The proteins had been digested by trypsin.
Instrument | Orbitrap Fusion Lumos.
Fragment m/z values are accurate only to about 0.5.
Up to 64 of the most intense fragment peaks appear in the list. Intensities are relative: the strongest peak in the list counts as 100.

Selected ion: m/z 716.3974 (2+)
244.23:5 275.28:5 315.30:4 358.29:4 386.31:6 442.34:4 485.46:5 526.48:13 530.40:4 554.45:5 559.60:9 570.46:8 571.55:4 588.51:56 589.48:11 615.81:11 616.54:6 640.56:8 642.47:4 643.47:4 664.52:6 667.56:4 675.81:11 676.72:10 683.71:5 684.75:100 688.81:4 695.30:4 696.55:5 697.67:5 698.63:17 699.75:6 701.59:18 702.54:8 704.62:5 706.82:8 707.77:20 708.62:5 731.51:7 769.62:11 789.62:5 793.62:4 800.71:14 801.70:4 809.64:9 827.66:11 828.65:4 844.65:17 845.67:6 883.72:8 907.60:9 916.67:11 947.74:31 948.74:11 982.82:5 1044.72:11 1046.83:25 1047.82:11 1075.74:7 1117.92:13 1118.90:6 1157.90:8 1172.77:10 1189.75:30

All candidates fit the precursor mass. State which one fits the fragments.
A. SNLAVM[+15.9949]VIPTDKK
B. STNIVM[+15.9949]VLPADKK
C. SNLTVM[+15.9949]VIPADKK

The answer is A.

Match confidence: 0.99
Explained peaks:
y2	275.28
b3	315.30
b4	386.31
b5	485.46
y10++	559.60
y5-H2O	570.46
y5	588.51
y5 13C	589.48
y6	701.59
y6 13C	702.54
precursor-H2O++	707.77
b7	731.51
y7	800.71
y7 13C	801.70
b8-NH3	827.66
b8-NH3 13C	828.65
b8	844.65
b8 13C	845.67
y8	947.74
y8 13C	948.74
y9	1046.83
y9 13C	1047.82
y10	1117.92
y10 13C	1118.90
b11	1157.90